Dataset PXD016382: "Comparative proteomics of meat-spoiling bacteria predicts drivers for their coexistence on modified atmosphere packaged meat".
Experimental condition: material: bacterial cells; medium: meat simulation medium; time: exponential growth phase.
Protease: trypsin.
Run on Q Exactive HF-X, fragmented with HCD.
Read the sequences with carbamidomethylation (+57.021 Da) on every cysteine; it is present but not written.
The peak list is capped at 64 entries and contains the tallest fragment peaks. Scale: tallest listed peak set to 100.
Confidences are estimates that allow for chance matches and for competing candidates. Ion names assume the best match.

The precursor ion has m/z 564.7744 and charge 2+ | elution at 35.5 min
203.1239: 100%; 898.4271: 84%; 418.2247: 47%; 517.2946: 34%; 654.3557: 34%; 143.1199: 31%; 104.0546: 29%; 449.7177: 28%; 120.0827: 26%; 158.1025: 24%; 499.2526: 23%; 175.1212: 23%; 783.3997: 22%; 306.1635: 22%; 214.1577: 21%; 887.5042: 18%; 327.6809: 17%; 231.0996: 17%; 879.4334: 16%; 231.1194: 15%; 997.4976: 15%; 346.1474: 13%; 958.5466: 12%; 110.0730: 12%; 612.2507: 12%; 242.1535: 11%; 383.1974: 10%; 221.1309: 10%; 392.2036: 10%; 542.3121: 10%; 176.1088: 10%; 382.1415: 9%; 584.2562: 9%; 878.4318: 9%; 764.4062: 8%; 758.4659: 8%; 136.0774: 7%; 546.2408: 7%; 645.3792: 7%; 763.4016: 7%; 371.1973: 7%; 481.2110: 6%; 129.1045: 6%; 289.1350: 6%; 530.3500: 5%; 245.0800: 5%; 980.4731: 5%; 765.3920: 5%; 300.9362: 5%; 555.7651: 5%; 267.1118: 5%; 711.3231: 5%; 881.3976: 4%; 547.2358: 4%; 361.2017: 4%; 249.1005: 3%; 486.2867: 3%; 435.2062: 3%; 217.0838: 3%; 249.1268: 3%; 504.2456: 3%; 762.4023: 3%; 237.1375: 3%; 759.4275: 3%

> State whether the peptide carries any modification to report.
The answer is no.

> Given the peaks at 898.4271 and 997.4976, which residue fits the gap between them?
Subtraction gives 99.0705, which matches the residue mass of valine (V) (99.0684).

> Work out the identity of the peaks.
175.1212 y(1) +R, 361.2017 y(2) +W, 418.2247 y(3) +G, 517.2946 y(4) +V, 654.3557 y(5) +H, 327.6809 y(5)^2, 783.3997 y(6) +E, 392.2036 y(6)^2, 898.4271 y(7) +D, 449.7177 y(7)^2, 997.4976 y(8) +V, 499.2526 y(8)^2, 231.1194 b(2) +MV, 346.1474 b(3) +D, 612.2507 b(5) +EH, 711.3231 b(6) +V, 765.3920 y(6)-H2O, 383.1974 y(6)-H2O^2, 881.3976 y(7)-NH3, 980.4731 y(8)-NH3, 203.1239 a(2), 584.2562 a(5), 555.7651 prec-H2O^2, 217.0838 int(DE-CO), 237.1375 int(HV), 245.0800 int(DE), 249.1005 int(EH-H2O), 267.1118 int(EH), 382.1415 int(DEH), 481.2110 int(VDEH), 104.0546 imm M, 110.0730 imm H

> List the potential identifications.
MVDEHVGWR, 99%

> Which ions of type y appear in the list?
y1, y2, y3, y4, y5, y6, y7 and y8.

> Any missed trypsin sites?
Missed cleavages: none.

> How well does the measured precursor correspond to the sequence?
The theoretical m/z is 564.7664, which gives an error of +14.2 ppm.

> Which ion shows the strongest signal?
At m/z 203.1239: a(2), corresponding to the first 2 residues (MV), charge 1+, minus CO.